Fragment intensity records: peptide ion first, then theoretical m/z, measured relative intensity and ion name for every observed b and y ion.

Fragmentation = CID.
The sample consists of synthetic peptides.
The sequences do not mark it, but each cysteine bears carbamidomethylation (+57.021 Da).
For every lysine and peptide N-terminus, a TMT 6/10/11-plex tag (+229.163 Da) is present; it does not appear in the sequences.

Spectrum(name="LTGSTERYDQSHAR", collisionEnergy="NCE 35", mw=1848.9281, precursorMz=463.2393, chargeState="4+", data=[(175.12,50,"y1"),(192.11,70,"y3 2+"),(235.63,50,"y4 2+"),(246.16,150,"y2"),(299.66,30,"y5 2+"),(343.25,50,"b1"),(383.21,210,"y3"),(387.85,20,"y9 3+"),(421.53,70,"y10 3+"),(438.70,50,"y7 2+"),(444.30,120,"b2"),(470.25,120,"y4"),(487.78,40,"b7 2+"),(501.32,140,"b3"),(503.23,30,"y13 3+"),(516.75,160,"y8 2+"),(535.60,80,"b12 3+"),(559.28,30,"b13 3+"),(569.31,80,"b8 2+"),(581.27,150,"y9 2+"),(588.36,80,"b4"),(598.31,30,"y5"),(626.82,1000,"b9 2+"),(631.80,100,"y10 2+"),(675.31,40,"y11 2+"),(689.40,10,"b5"),(690.85,320,"b10 2+"),(703.82,50,"y12 2+"),(734.37,160,"b11 2+"),(754.35,60,"y13 2+"),(818.45,20,"b6")])

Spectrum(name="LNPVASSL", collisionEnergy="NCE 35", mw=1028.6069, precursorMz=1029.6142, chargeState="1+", data=[(343.25,130,"b1"),(457.30,720,"b2"),(554.35,220,"b3"),(573.32,110,"y6"),(653.42,780,"b4"),(687.37,100,"y7"),(724.46,1000,"b5"),(811.49,730,"b6"),(898.52,580,"b7")])

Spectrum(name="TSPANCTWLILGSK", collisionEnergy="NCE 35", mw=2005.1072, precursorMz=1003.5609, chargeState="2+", data=[(331.22,120,"b1"),(376.28,190,"y1"),(418.25,310,"b2"),(463.31,200,"y2"),(520.33,810,"y3"),(586.34,130,"b4"),(633.41,1000,"y4"),(700.38,200,"b5"),(746.50,670,"y5"),(794.94,30,"y12 2+"),(838.46,30,"y13 2+"),(859.58,470,"y6"),(860.41,330,"b6"),(961.46,250,"b7"),(1045.66,340,"y7"),(1146.71,290,"y8"),(1147.54,540,"b8"),(1260.62,730,"b9"),(1306.74,220,"y9"),(1373.71,760,"b10"),(1420.78,140,"y10"),(1486.79,480,"b11"),(1491.82,50,"y11"),(1543.81,120,"b12"),(1588.87,560,"y12"),(1630.85,80,"b13"),(1675.90,200,"y13")])

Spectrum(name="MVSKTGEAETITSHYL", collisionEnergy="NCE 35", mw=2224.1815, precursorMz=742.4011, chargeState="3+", data=[(295.17,71,"y2"),(361.21,24,"b1"),(432.22,95,"y3"),(452.79,48,"b4 2+"),(460.28,24,"b2"),(503.31,95,"b5 2+"),(519.26,71,"y4"),(531.82,48,"b6 2+"),(582.28,71,"y10 2+"),(596.34,452,"b7 2+"),(610.79,24,"y11 2+"),(620.30,191,"y5"),(631.86,143,"b8 2+"),(661.32,24,"y12 2+"),(696.38,572,"b9 2+"),(733.39,238,"y6"),(746.91,500,"b10 2+"),(803.45,810,"b11 2+"),(834.44,71,"y7"),(839.95,24,"y13 2+"),(853.97,1000,"b12 2+"),(883.46,143,"y14 2+"),(897.49,715,"b13 2+"),(933.00,48,"y15 2+"),(963.48,24,"y8"),(966.02,286,"b14 2+"),(1034.52,310,"y9")])

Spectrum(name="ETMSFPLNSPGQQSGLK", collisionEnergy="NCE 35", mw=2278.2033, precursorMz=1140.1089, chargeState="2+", data=[(359.21,70,"b1"),(376.28,90,"y1"),(460.26,160,"b2"),(489.36,30,"y2"),(522.31,10,"y8 2+"),(546.38,80,"y3"),(591.30,230,"b3"),(633.41,160,"y4"),(678.33,470,"b4"),(679.39,100,"y11 2+"),(727.91,40,"y12 2+"),(761.47,90,"y5"),(801.45,20,"y13 2+"),(825.40,710,"b5"),(889.53,40,"y6"),(922.45,70,"b6"),(946.55,120,"y7"),(1035.54,250,"b7"),(1043.60,840,"y8"),(1130.64,160,"y9"),(1149.58,130,"b8"),(1236.61,400,"b9"),(1244.68,220,"y10"),(1333.67,10,"b10"),(1357.76,50,"y11"),(1390.69,20,"b11"),(1454.82,1000,"y12"),(1518.75,60,"b12"),(1601.88,150,"y13"),(1646.80,50,"b13"),(1688.92,120,"y14"),(1733.84,30,"b14"),(1790.86,10,"b15"),(1819.96,30,"y15"),(1903.94,80,"b16"),(1921.01,60,"y16")])

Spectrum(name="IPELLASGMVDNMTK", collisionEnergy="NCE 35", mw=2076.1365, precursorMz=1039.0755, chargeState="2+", data=[(343.25,461,"b1"),(376.28,346,"y1"),(477.32,192,"y2"),(569.35,269,"b3"),(608.36,77,"y3"),(641.82,77,"y10 2+"),(682.43,231,"b4"),(722.41,731,"y4"),(795.52,500,"b5"),(837.43,308,"y5"),(866.55,308,"b6"),(867.95,461,"y14 2+"),(936.50,308,"y6"),(953.59,154,"b7"),(1010.61,115,"b8"),(1067.54,77,"y7"),(1124.56,269,"y8"),(1141.65,115,"b9"),(1211.60,461,"y9"),(1240.72,115,"b10"),(1282.63,615,"y10"),(1355.74,500,"b11"),(1395.72,192,"y11"),(1469.79,77,"b12"),(1508.80,154,"y12"),(1600.83,77,"b13"),(1637.84,38,"y13"),(1701.88,192,"b14"),(1734.90,1000,"y14")])

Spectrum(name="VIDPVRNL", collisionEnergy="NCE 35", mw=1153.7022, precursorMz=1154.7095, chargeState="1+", data=[(557.35,70,"b3"),(598.37,1000,"y5"),(909.57,40,"b6"),(1023.61,50,"b7")])

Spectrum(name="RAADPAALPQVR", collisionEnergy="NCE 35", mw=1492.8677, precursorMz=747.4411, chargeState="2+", data=[(386.27,20,"b1"),(499.30,20,"y4"),(528.35,10,"b3"),(546.82,20,"b9 2+"),(643.37,890,"b4"),(660.39,10,"b11 2+"),(683.42,30,"y6"),(851.51,1000,"y8"),(995.58,20,"b8"),(1108.61,20,"y11"),(1319.76,20,"b11")])

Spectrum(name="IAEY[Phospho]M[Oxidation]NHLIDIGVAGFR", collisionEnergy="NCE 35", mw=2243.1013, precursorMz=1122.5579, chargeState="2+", data=[(322.19,10,"y2"),(343.25,60,"b1"),(379.21,50,"y3"),(414.29,60,"b2"),(450.25,70,"y4"),(543.33,90,"b3"),(549.31,30,"y5"),(606.34,210,"y6"),(705.84,30,"b9 2+"),(719.42,1000,"y7"),(729.88,40,"y13 2+"),(763.35,20,"b10 2+"),(786.36,60,"b4"),(819.89,30,"b11 2+"),(834.45,400,"y8"),(848.40,30,"b12 2+"),(851.39,30,"y14 2+"),(897.94,40,"b13 2+"),(915.92,20,"y15 2+"),(933.40,50,"b5"),(947.53,190,"y9"),(951.43,60,"y16 2+"),(961.97,20,"b15 2+"),(1035.50,80,"b16 2+"),(1047.44,180,"b6"),(1060.61,230,"y10"),(1184.50,70,"b7"),(1197.67,130,"y11"),(1297.58,100,"b8"),(1311.72,50,"y12"),(1410.67,200,"b9"),(1458.75,40,"y13"),(1525.70,460,"b10"),(1638.78,120,"b11"),(1695.80,10,"b12"),(1701.78,60,"y14"),(1794.87,40,"b13"),(1830.82,30,"y15"),(1865.91,40,"b14"),(1901.86,80,"y16")])

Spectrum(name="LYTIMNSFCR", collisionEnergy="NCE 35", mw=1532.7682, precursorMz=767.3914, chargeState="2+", data=[(335.15,68,"y2"),(342.15,14,"y5 2+"),(343.25,507,"b1"),(464.21,27,"y7 2+"),(482.22,55,"y3"),(506.32,397,"b2"),(569.25,178,"y4"),(596.27,27,"y9 2+"),(607.37,397,"b3"),(683.29,260,"y5"),(720.45,562,"b4"),(814.33,548,"y6"),(851.49,397,"b5"),(927.42,274,"y7"),(965.53,260,"b6"),(1028.47,603,"y8"),(1052.56,164,"b7"),(1191.53,1000,"y9"),(1199.63,151,"b8"),(1359.66,164,"b9")])

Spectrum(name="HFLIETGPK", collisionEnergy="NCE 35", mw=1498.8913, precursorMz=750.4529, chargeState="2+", data=[(316.20,40,"y4 2+"),(367.23,510,"b1"),(376.28,260,"y1"),(473.33,530,"y2"),(514.30,660,"b2"),(530.35,670,"y3"),(562.82,10,"b8 2+"),(627.38,970,"b3"),(631.40,1000,"y4"),(740.47,540,"b4"),(760.44,500,"y5"),(869.51,750,"b5"),(873.52,740,"y6"),(970.56,310,"b6"),(986.61,730,"y7"),(1027.58,210,"b7"),(1124.63,50,"b8"),(1133.68,790,"y8")])

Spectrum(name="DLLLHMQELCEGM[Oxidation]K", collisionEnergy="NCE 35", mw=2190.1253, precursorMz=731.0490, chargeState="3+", data=[(345.20,20,"b1"),(376.28,130,"y1"),(411.26,200,"b5 2+"),(435.21,20,"y5 2+"),(458.28,20,"b2"),(476.78,100,"b6 2+"),(523.31,40,"y2"),(540.81,220,"b7 2+"),(571.37,70,"b3"),(580.33,200,"y3"),(605.33,610,"b8 2+"),(620.30,10,"y8 2+"),(661.87,450,"b9 2+"),(684.45,210,"b4"),(685.82,140,"y9 2+"),(709.38,1000,"y4"),(741.89,70,"b10 2+"),(754.35,40,"y10 2+"),(806.41,260,"b11 2+"),(821.51,150,"b5"),(834.92,60,"b12 2+"),(869.41,210,"y5"),(908.44,90,"b13 2+"),(923.97,20,"y13 2+"),(952.55,50,"b6"),(982.49,120,"y6"),(1080.61,20,"b7"),(1111.53,70,"y7"),(1209.65,10,"b8"),(1239.59,30,"y8"),(1322.73,10,"b9")])